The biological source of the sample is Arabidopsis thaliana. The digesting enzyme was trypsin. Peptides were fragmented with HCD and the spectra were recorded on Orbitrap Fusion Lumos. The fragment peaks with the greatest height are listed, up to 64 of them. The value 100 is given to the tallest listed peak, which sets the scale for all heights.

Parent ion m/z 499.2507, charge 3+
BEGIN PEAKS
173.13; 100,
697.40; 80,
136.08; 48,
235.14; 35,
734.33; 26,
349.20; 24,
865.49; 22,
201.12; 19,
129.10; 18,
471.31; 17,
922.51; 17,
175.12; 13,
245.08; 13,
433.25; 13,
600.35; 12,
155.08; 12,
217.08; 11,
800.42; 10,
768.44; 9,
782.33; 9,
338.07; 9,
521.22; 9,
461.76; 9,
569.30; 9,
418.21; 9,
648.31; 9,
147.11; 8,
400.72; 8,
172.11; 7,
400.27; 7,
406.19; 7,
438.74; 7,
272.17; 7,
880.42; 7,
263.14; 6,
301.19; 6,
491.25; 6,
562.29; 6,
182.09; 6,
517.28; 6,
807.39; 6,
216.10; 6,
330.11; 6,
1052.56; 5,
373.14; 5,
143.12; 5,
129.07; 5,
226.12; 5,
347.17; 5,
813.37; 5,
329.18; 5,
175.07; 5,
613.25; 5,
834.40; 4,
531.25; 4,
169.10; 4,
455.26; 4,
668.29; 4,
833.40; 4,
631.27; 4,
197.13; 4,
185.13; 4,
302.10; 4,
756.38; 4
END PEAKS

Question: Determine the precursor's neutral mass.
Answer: 1494.730 Da, calculated as (m/z − 1.00728) × 3.

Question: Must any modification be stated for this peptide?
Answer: Negative.

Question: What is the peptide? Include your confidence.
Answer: {"TVDEEGPAPEAPRK": "99%"}

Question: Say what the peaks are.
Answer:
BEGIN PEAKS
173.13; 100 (a2),
697.40; 80 (y6),
136.08; 48 (unassigned),
235.14; 35 (unassigned),
734.33; 26 (unassigned),
349.20; 24 (y6++),
865.49; 22 (y8),
201.12; 19 (b2),
129.10; 18 (y1-H2O),
471.31; 17 (y4),
922.51; 17 (y9),
175.12; 13 (unassigned),
245.08; 13 (internal DE),
433.25; 13 (y8++),
600.35; 12 (y5),
155.08; 12 (internal GP),
217.08; 11 (internal DE-CO),
800.42; 10 (unassigned),
768.44; 9 (y7),
782.33; 9 (unassigned),
338.07; 9 (unassigned),
521.22; 9 (unassigned),
461.76; 9 (y9++),
569.30; 9 (unassigned),
418.21; 9 (unassigned),
648.31; 9 (y12++),
147.11; 8 (y1),
400.72; 8 (unassigned),
172.11; 7 (unassigned),
400.27; 7 (y3),
406.19; 7 (unassigned),
438.74; 7 (unassigned),
272.17; 7 (unassigned),
880.42; 7 (unassigned),
263.14; 6 (unassigned),
301.19; 6 (unassigned),
491.25; 6 (unassigned),
562.29; 6 (unassigned),
182.09; 6 (unassigned),
517.28; 6 (y10-H2O++),
807.39; 6 (unassigned),
216.10; 6 (unassigned),
330.11; 6 (unassigned),
1052.56; 5 (unassigned),
373.14; 5 (unassigned),
143.12; 5 (unassigned),
129.07; 5 (unassigned),
226.12; 5 (internal GPA),
347.17; 5 (unassigned),
813.37; 5 (unassigned),
329.18; 5 (unassigned),
175.07; 5 (unassigned),
613.25; 5 (b6-H2O),
834.40; 4 (unassigned),
531.25; 4 (unassigned),
169.10; 4 (internal PA),
455.26; 4 (unassigned),
668.29; 4 (unassigned),
833.40; 4 (unassigned),
631.27; 4 (unassigned),
197.13; 4 (unassigned),
185.13; 4 (unassigned),
302.10; 4 (unassigned),
756.38; 4 (unassigned)
END PEAKS

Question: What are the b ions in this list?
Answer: b2.

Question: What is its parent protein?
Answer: ABC transporter F family member 4 (ABCF4, Q9M1H3), residues 462 to 475.